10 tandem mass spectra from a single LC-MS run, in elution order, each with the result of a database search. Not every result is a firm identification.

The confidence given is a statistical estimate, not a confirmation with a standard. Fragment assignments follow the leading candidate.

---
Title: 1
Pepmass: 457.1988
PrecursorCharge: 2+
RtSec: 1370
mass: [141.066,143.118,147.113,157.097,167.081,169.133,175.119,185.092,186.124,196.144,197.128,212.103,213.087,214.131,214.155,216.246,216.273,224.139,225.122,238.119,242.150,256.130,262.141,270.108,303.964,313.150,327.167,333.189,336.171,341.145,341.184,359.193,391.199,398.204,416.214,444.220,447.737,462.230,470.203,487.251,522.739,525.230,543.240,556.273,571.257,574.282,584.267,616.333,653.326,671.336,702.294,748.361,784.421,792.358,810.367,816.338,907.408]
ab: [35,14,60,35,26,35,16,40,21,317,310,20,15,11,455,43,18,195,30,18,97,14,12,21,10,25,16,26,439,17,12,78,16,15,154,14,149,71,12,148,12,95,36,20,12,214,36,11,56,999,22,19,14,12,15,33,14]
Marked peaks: y(1) = 147.113; b(2) = 212.103; y(3) = 470.203; y(4) = 571.257; y(5) = 702.294; y(6) = 816.338
Sequences that fit:
  PNMTC[+57.0215]YK [leaning]
Precursor neutral mass: 912.383 Da

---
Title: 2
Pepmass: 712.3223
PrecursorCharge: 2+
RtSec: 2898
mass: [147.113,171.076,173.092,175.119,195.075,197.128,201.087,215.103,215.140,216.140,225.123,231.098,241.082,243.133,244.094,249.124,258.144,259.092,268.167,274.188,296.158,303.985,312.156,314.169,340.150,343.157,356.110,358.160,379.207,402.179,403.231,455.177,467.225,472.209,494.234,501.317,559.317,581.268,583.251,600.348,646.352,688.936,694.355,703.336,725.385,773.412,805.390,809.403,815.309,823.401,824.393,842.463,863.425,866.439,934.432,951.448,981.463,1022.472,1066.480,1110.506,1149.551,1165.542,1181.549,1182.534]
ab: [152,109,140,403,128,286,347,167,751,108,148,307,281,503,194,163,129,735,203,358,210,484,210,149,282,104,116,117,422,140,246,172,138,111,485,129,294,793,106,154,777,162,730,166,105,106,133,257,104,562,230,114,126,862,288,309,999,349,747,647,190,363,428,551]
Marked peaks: y(1) = 175.119; a(2) = 231.098; b(2)-H2O = 241.082; b(2) = 259.092; b(3)-H2O = 340.150; b(3) = 358.160; y(3) = 379.207; b(4)-H2O = 455.177; y(8)-H2O++ = 467.225; y(4) = 494.234; y(5) = 581.268; y(6) = 694.355; y(7)-H2O = 805.390; y(7) = 823.401; y(8)-NH3 = 934.432; y(8) = 951.448; y(9) = 1066.480; y(10) = 1165.542
Sequences that fit:
  EEVDQELSN[+0.9840]GFR [confident]
Theoretical neutral mass: 1422.6263 Da
Taxon: Bos taurus
Precursor neutral mass: 1422.630 Da

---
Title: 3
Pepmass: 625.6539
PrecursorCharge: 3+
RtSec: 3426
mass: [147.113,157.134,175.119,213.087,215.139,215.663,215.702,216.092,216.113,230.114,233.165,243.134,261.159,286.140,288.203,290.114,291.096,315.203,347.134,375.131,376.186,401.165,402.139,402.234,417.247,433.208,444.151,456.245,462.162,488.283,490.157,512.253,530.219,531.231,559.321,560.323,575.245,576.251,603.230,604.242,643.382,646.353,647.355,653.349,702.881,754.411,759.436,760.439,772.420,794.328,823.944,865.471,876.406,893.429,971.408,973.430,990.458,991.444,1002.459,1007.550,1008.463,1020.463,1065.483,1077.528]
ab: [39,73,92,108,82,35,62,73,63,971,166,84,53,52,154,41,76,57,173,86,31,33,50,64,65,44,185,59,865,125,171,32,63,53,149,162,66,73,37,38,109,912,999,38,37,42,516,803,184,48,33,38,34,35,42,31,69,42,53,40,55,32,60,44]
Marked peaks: y(1) = 147.113; y(3) = 315.203; y(4) = 402.234; y(6) = 643.382; y(7)-H2O = 754.411; y(7) = 772.420; b(7) = 876.406; b(8)-NH3 = 973.430; b(8) = 990.458
Sequences that fit:
  KVEFQEN[+0.9840]NIELQSPAK [doubtful]
  KVEFQ[+0.9840]ENNIELQSPAK [doubtful]
The site of the modification is ambiguous.
Precursor neutral mass: 1873.940 Da

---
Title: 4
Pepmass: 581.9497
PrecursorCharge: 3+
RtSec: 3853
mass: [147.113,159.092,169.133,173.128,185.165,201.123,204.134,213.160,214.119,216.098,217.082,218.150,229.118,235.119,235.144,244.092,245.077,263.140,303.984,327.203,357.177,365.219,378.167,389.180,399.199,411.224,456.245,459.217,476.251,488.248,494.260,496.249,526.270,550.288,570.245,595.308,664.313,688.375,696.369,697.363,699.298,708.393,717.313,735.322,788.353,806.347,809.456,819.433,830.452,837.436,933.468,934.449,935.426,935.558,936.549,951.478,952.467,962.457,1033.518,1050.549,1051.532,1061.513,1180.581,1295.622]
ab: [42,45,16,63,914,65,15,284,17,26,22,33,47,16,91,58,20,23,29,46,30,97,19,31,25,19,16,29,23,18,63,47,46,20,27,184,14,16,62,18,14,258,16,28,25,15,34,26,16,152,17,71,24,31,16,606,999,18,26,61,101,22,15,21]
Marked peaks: y(1) = 147.113; immonium W = 159.092; a(2) = 235.144; b(2) = 263.140; y(3) = 399.199; y(4) = 496.249; y(6) = 696.369; y(7) = 809.456; y(12) = 1295.622
Sequences that fit:
  VYWDN[+0.9840]GAQIISPHDK [tentative]
  VYWDNGAQ[+0.9840]IISPHDK [doubtful]
The site of the modification is ambiguous.
Taxon: Bos taurus
Precursor neutral mass: 1742.827 Da

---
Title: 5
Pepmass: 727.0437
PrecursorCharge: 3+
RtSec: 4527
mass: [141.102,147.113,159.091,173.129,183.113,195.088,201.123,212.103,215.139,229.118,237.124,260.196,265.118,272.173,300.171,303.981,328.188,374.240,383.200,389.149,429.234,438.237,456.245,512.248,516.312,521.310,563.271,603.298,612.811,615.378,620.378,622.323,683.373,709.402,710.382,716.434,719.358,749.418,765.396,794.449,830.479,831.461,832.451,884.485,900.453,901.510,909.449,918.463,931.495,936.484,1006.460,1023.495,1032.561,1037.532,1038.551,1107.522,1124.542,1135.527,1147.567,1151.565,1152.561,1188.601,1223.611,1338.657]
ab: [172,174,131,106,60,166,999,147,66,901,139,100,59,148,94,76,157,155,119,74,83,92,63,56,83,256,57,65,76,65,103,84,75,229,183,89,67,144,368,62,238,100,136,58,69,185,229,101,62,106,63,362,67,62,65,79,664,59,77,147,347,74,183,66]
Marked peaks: y(1) = 147.113; y(2) = 260.196; y(5) = 516.312; y(6) = 615.378; y(12)++ = 622.323; y(7) = 716.434; y(8) = 830.479; y(9)-NH3 = 884.485; y(9) = 901.510; b(9)-H2O = 918.463; b(9) = 936.484; y(10) = 1032.561; b(11) = 1147.567
Sequences that fit:
  VPHSLDLSSPNMANTVNAALK [fairly confident]
Theoretical neutral mass: 2178.1103 Da
Taxon: Bos taurus
Precursor neutral mass: 2178.109 Da

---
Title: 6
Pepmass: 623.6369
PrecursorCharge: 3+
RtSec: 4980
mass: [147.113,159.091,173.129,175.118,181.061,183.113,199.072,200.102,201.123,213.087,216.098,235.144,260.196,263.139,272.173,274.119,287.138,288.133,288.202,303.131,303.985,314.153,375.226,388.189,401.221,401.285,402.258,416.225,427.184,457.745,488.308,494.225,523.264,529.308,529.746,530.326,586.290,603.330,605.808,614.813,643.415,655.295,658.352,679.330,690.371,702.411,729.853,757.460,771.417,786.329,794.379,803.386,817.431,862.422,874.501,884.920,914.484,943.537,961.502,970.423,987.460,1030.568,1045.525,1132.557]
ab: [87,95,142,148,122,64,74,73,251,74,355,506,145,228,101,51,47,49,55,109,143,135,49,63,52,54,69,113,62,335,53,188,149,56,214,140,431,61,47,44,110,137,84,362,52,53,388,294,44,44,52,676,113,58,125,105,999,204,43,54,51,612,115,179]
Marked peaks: immonium W = 159.091; y(1) = 175.118; a(2) = 235.144; b(2) = 263.139; y(6)++ = 388.189; TWL internal = 401.221; y(3) = 402.258; y(8)++ = 494.225; y(9)++ = 529.746; y(10)++ = 586.290; y(11)++ = 679.330; y(12)++ = 729.853; y(13)-H2O++ = 794.379; y(13)++ = 803.386; y(14)++ = 884.920; y(8)-NH3 = 970.423; y(8) = 987.460
Sequences that fit:
  VYFTWLAPDEEDRAR selected as M+1 [confident]
Theoretical neutral mass: 1866.8901 Da
Precursor neutral mass: 1867.889 Da (M+1 peak)

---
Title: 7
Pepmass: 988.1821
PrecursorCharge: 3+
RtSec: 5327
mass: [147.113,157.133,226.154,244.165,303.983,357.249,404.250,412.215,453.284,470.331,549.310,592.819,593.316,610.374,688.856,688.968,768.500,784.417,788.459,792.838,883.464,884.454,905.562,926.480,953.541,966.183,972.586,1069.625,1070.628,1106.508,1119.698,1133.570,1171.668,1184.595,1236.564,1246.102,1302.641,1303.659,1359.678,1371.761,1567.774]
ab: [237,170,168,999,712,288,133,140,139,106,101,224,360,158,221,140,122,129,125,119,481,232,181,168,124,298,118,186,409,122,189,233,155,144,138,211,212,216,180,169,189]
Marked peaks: y(1) = 147.113; a(2) = 157.133; y(2)-H2O = 226.154; y(2) = 244.165; y(3) = 357.249; y(8)++ = 453.284; y(4) = 470.331; y(7) = 768.500; y(8) = 905.562; prec-CH4SO+++ = 966.183; y(10) = 1119.698; b(22)++ = 1246.102; b(23)++ = 1302.641
Sequences that fit:
  ALDQNM[+15.9949]EHTPVVFEDVTLHQAVILPK selected as M+2 [leaning]
  ALDQNMEHTP[+15.9949]VVFEDVTLHQAVILPK selected as M+2 [doubtful]
The site of the modification is ambiguous.
Taxon: Bos taurus
Precursor neutral mass: 2961.524 Da (M+2 peak)

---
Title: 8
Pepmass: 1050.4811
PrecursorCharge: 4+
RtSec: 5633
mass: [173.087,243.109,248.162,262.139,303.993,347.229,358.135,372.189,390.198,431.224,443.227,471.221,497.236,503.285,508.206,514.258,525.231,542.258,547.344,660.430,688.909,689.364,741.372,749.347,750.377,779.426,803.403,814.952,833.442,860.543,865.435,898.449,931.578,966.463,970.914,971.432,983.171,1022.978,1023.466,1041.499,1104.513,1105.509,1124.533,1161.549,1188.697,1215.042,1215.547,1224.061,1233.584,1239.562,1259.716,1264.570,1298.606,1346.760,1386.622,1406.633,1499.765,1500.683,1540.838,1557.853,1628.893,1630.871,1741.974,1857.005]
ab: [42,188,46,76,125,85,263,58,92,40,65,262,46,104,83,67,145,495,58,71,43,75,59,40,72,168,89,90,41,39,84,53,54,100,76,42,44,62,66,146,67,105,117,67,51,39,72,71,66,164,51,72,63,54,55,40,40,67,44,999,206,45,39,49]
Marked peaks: y(2) = 262.139; y(3)-H2O = 372.189; y(3) = 390.198; y(4) = 503.285; y(5) = 689.364; b(7) = 749.347; y(6) = 803.403; y(7) = 966.463; b(19)++ = 1022.978; b(9)-NH3 = 1023.466; b(20)++ = 1104.513; y(9) = 1124.533; b(23)-H2O++ = 1224.061; b(11)-NH3 = 1233.584; y(10) = 1239.562; b(24)++ = 1298.606; y(11) = 1386.622; y(12) = 1500.683
Sequences that fit:
  YSGDNIVYKPP[+15.9949]GHSAPDMVYLGSMTNFDGTYNWIQDK selected as M+2 [tentative]
  YSGDNIVYKPPGHSAPDM[+15.9949]VYLGSMTNFDGTYNWIQDK selected as M+2 [doubtful]
The site of the modification is ambiguous.
Precursor neutral mass: 4197.895 Da (M+2 peak)

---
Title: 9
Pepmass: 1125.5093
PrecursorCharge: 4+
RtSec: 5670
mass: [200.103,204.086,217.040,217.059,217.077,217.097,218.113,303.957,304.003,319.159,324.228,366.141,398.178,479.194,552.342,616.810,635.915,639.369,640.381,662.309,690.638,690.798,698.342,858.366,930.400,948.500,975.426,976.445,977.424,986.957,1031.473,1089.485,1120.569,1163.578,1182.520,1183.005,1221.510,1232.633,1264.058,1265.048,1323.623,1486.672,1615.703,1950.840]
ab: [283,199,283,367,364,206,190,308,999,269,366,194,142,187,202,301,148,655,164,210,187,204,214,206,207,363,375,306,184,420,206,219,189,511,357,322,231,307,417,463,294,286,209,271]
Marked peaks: y(2)-H2O = 200.103; y(2) = 218.113; y(3) = 319.159; b(3) = 324.228; YWE internal = 479.194; b(5) = 552.342; b(6) = 639.369; b(9) = 948.500; y(18)++ = 975.426; y(20)++ = 1089.485; b(11) = 1163.578; y(21)++ = 1182.520; y(22)++ = 1264.058; b(12) = 1323.623; b(13) = 1486.672; b(14) = 1615.703
Sequences that fit:
  LPILDSPPDSQC[+57.0215]YEDQIYWEVPGEHEHLAQGSEETETQA selected as M+1 [fairly confident]
Theoretical neutral mass: 4496.9867 Da
Taxon: Bos taurus
Precursor neutral mass: 4498.008 Da (M+1 peak)

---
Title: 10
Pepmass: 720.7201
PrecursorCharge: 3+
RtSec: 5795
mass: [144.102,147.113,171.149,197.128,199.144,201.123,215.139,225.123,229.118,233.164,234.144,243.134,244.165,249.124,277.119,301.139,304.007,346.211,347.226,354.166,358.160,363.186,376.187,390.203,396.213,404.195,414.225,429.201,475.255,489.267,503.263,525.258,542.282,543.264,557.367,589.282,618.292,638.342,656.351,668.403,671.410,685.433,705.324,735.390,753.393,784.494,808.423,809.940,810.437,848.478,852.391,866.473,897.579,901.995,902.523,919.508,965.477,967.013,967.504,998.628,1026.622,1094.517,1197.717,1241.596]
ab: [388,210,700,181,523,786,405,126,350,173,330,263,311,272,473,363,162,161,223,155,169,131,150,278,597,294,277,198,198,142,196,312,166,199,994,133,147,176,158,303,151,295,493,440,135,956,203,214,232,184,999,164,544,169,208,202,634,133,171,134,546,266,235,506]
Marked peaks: y(1) = 147.113; a(2) = 201.123; b(2) = 229.118; b(3) = 358.160; y(3) = 363.186; b(4) = 429.201; b(5) = 542.282; y(7) = 735.390; y(14)++ = 753.393; y(15)++ = 809.940; y(15)++ M+1 = 810.437; y(8) = 848.478; y(16)++ = 866.473; y(17)++ = 901.995; y(9) = 919.508
Sequences that fit:
  DLEALLNSK[+57.0215]EAALSTALSEK [leaning]
Precursor neutral mass: 2159.138 Da

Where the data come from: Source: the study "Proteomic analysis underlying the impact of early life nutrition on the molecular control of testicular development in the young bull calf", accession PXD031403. Sample origin: Bos taurus. Sample details: material: testes parenchyma. Protease used: trypsin. Mass spectrometer: Q Exactive. Fragmentation method: HCD.